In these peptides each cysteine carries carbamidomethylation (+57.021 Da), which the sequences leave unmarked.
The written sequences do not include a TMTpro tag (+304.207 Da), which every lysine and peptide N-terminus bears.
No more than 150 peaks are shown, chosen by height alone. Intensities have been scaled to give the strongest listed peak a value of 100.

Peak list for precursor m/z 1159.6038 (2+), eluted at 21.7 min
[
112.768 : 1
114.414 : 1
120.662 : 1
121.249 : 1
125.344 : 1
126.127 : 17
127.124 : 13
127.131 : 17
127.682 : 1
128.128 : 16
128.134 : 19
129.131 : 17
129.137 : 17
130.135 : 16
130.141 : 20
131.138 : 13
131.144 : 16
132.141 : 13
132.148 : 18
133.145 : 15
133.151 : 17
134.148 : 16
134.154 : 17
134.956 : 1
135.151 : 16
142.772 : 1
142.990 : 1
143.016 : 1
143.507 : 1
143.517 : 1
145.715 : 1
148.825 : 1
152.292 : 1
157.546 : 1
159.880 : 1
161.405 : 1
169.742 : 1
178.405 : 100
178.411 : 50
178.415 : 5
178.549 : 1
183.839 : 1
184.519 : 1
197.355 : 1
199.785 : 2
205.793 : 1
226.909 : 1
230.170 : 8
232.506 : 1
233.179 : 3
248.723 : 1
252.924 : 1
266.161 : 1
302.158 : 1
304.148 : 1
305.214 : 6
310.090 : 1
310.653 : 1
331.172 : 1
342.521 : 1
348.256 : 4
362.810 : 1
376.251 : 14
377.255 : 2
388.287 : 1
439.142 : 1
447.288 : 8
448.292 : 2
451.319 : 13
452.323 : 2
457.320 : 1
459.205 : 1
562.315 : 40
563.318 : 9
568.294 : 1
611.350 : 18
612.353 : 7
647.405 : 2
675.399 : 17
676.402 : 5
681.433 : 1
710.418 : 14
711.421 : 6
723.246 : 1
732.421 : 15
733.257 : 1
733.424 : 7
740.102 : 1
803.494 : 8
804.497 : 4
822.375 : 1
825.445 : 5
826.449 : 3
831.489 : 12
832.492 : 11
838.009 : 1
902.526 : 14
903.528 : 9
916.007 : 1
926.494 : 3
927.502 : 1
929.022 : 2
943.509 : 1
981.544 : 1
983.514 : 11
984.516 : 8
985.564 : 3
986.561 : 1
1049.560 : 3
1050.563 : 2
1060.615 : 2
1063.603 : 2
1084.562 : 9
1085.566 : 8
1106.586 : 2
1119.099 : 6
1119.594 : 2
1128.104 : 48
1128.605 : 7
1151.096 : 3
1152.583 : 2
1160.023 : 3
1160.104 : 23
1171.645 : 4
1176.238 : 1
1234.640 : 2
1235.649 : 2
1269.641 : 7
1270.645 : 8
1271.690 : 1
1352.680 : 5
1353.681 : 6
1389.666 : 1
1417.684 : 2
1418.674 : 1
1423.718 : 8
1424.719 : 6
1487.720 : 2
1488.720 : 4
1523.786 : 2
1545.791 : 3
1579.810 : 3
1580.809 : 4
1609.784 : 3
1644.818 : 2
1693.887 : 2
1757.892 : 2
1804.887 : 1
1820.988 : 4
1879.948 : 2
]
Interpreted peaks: 451.319: y1+ | 611.350: y2+ | 710.418: y3+ | 825.445: y4+ | 926.494: y5+ | 983.514: y6+ | 1084.562: y7+ | 1269.641: y9+ | 1487.720: y11+ | 376.251: b1+ | 447.288: b2+ | 562.315: b3+ | 675.399: b4+ | 732.421: b5+ | 831.489: b6+ | 902.526: b7+ | 1049.560: b8+ | 1106.586: b9+ | 1234.640: b10+ | 1352.680: y10-CH4SO+ | 1423.718: y11-CH4SO+ | 1579.810: y13-CH4SO+ | 985.564: b8-CH4SO+ | 1271.690: b11-CH4SO+ | 348.256: a1+ | 647.405: a4+ | 803.494: a6+ | 1151.096: parent-NH3++ | 305.214: whole tag | 126.127: tag reporter | 127.124: tag reporter | 127.131: tag reporter | 128.128: tag reporter | 128.134: tag reporter | 129.131: tag reporter | 129.137: tag reporter | 130.135: tag reporter | 130.141: tag reporter | 131.138: tag reporter | 131.144: tag reporter | 132.141: tag reporter | 132.148: tag reporter | 133.145: tag reporter | 133.151: tag reporter | 134.148: tag reporter | 134.154: tag reporter | 135.151: tag reporter | 377.255: b1+ iso1 | 448.292: b2+ iso1 | 452.323: y1+ iso1 | 563.318: b3+ iso1 | 612.353: y2+ iso1 | 676.402: b4+ iso1 | 711.421: y3+ iso1 | 733.424: b5+ iso1 | 804.497: a6+ iso1 | 826.449: y4+ iso1 | 832.492: b6+ iso1 | 903.528: b7+ iso1 | 927.502: y5+ iso1 | 984.516: y6+ iso1 | 986.561: b8-CH4SO+ iso1 | 1050.563: b8+ iso1 | 1085.566: y7+ iso1 | 1235.649: b10+ iso1 | 1270.645: y9+ iso1 | 1353.681: y10-CH4SO+ iso1 | 1424.719: y11-CH4SO+ iso1 | 1580.809: y13-CH4SO+ iso1
Peptide call: AADIGVAM(+15.99)GQTGTDVCK
Reliability: firm
Other possibilities: nothing close
Monoisotopic mass: 2317.1903 Da
Precursor error: +1.2 ppm
Share of listed intensity explained: 65%
Bonds covered: 16 of 16
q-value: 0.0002
Organism: Homo sapiens
Stretches of unproven order: none

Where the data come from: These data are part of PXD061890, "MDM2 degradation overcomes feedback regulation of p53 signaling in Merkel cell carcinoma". Sample: Homo sapiens. Proteolytic enzyme: trypsin. Acquisition details: instrument Orbitrap Fusion Lumos, fragmentation HCD.